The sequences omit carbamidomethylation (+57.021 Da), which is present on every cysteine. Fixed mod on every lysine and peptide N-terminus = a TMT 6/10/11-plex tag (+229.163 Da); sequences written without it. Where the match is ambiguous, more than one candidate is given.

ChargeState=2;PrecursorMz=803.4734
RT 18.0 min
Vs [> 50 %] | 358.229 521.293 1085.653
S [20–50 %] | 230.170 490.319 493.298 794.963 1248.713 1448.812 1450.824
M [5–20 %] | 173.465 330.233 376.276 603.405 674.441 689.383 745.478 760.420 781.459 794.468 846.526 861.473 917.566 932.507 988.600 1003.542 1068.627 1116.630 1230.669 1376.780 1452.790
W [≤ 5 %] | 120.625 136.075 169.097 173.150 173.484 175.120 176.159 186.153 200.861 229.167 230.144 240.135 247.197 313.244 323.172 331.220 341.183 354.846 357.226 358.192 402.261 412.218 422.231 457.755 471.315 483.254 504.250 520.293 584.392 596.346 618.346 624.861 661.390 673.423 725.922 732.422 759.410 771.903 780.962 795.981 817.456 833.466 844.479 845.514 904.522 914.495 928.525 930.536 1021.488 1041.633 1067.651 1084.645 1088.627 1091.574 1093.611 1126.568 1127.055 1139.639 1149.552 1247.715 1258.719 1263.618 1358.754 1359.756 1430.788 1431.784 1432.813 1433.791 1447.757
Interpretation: QYPAATAAINK
Estimated confidence: 0.99
PTMs: only the fixed ones; Elemental formula: C67[13C]8H122N16[15N]2O20; Theoretical neutral mass: 1604.9292 Da; Error: +1.9 ppm; Neutral mass: 1604.932 Da
Fragment matches: 1085.653 y9+ | 358.229 b1+ | 521.293 b2+ | 230.170 cleaved tag | 1248.713 y10+ | 490.319 y2+ | 794.963 prec-NH3++ | 493.298 a2+ | 846.526 y6+ | 1003.542 b8+ | 674.441 y4+ | 330.233 a1+ | 376.276 y1+ | 745.478 y5+ | 760.420 b5+ | 917.566 y7+ | 603.405 y3+ | 1116.630 b9+ | 794.468 prec-H2O++ | 932.507 b7+ | 689.383 b4+ | 861.473 b6+ | 1230.669 b10+ | 988.600 y8+ | 1068.627 y9-NH3+ | 483.254 PAATAA internal | 624.861 y10++ | 618.346 b3+ | 732.422 a5+ | 1067.651 y9-H2O+ | 661.390 a4+ | 914.495 b7-H2O+ | 412.218 PAATA internal | 240.135 PAA internal | 136.075 imm Y | 341.183 PAAT internal | 1088.627 a9+ | 169.097 PA internal

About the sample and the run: This sample is of Chlamydomonas reinhardtii origin. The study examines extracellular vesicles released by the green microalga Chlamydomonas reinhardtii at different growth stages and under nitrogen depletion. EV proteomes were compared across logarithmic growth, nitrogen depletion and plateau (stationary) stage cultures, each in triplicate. Experimental condition: material: extracellular vesicles from culture medium. The proteins were cleaved with trypsin. Instrument: Orbitrap Fusion (fragmentation by HCD).